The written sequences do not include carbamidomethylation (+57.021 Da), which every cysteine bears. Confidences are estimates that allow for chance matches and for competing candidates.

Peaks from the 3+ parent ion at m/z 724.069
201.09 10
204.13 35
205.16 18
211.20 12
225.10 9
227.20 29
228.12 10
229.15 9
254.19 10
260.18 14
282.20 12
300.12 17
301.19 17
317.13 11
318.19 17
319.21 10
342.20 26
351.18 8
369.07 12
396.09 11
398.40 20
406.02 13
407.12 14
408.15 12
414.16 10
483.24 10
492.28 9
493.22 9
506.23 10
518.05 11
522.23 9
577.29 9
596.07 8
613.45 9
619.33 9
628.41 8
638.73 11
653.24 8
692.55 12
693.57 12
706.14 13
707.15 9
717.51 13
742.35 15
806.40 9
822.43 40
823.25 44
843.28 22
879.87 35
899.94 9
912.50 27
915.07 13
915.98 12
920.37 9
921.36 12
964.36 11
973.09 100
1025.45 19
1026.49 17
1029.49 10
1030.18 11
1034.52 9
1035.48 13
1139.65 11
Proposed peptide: IIDANPLASHILGLSHEEIK
Posterior probability: 0.99
Modified residues: none | Chemical formula: C97H160N26O30 | Calculated monoisotopic mass: 2169.1794 Da | Precursor neutral mass: 2169.185 Da
Peak labels:
mz,ion
822.43,y15++
879.87,y16++
227.20,b2+
912.50,y8+
342.20,b3+
1025.45,y9+
742.35,y6+
260.18,y2+
717.51,y13++
915.07,y17++

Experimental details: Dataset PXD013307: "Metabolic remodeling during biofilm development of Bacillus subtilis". Source species: Bacillus subtilis subsp. subtilis NCIB 3610 = ATCC 6051 = DSM 10. Recorded for this sample: strain: NCIB 3610; material: pellicle biofilm cells; time: 32 h. Proteins were cut into peptides with trypsin. Peptides were fragmented with HCD. Low-resolution MS/MS; allow 0.5 m/z on fragment masses.